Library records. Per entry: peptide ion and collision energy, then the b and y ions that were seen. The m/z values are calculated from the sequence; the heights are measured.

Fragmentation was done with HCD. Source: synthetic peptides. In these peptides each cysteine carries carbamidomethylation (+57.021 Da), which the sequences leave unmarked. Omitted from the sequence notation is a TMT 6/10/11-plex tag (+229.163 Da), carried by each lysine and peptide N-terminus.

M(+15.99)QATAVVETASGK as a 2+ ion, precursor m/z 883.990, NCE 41
376.276 699 y1
377.206 360 b1
433.297 929 y2
505.264 190 b2
520.329 999 y3
576.301 140 b3
591.366 719 y4
596.343 60 y10++
677.349 170 b4
692.414 819 y5
748.386 210 b5
821.457 779 y6
847.455 110 b6
920.525 689 y7
1019.593 310 y8
1090.631 430 y9
1191.678 200 y10
1262.715 100 y11
1390.774 80 y12

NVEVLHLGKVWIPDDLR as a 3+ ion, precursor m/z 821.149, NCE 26
175.119 111 y1
288.203 999 y2
344.213 55 b1
403.230 166 y3
443.282 55 b2
572.324 166 b3
615.310 166 y5
671.393 111 b4
714.414 55 y10++
724.953 166 b9++
770.956 111 y11++
774.487 166 b10++
784.477 166 b5
839.486 55 y12++
867.527 222 b11++
914.473 111 y7
921.536 111 b6
924.069 278 b12++
1013.541 55 y8
1030.109 166 b14++
1087.622 611 b15++
1427.821 55 y10

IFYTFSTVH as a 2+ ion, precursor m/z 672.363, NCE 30
156.077 999 y1
255.145 150 y2
343.254 60 b1
443.225 40 y4
490.323 30 b2
653.386 60 b3
754.434 150 b4
901.502 100 b5
988.534 120 b6
1089.582 260 b7
1188.650 290 b8

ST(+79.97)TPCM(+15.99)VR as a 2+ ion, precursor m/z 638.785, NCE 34
175.119 649 y1
274.187 130 y2
317.202 270 b1
498.216 679 b2
678.306 430 y5
779.354 999 y6
856.347 150 b5
1003.383 140 b6
1102.451 100 b7